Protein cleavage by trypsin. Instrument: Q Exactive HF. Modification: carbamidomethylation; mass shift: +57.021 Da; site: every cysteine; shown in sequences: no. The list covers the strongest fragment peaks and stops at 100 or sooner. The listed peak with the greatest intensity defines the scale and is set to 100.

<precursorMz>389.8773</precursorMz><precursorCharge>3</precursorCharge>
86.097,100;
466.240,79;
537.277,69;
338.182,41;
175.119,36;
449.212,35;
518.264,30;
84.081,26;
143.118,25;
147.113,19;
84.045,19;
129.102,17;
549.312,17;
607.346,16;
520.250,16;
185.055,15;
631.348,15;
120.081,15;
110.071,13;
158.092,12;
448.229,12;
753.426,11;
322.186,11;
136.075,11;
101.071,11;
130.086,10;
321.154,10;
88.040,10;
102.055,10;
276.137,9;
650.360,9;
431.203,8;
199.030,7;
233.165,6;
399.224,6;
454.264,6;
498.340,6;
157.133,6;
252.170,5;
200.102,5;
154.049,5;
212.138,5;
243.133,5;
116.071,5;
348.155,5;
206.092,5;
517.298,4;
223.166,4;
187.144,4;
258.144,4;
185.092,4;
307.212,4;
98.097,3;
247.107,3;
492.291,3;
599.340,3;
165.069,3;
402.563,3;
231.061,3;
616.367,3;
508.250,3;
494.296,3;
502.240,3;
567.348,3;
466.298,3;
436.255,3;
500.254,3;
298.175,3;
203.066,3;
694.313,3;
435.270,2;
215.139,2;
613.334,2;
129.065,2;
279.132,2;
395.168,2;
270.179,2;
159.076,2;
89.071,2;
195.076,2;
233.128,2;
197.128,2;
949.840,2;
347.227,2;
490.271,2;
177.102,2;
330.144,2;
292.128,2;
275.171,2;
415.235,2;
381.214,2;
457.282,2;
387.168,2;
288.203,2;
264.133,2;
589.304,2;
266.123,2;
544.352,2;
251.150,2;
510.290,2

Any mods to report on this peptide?
Yes. Reportable: oxidation on M1.

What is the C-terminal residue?
Arginine, written R.

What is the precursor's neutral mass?
1166.610 Da, which is the difference m/z − 1.00728 multiplied by 3.

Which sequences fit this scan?
1. M(+15.99)KLELAQYR, 98%

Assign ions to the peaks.
175.119 = y1, 338.182 = y2, 466.240 = y3, 537.277 = y4, 650.360 = y5, 276.137 = b2, 518.264 = b4, 631.348 = b5, 158.092 = y1-NH3, 321.154 = y2-NH3, 448.229 = y3-H2O, 449.212 = y3-NH3, 520.250 = y4-NH3, 212.138 = b2-CH4SO, 454.264 = b4-CH4SO, 500.254 = b4-H2O, 567.348 = b5-CH4SO, 613.334 = b5-H2O, 490.271 = a4, 200.102 = internal AQ, 215.139 = internal LE-CO, 243.133 = internal LE, 264.133 = internal QY-CO, 292.128 = internal QY, 84.045 = imm(E-H2O), 84.081 = imm(K-NH3), 86.097 = imm(L/I), 101.071 = imm(Q), 102.055 = imm(E), 136.075 = imm(Y)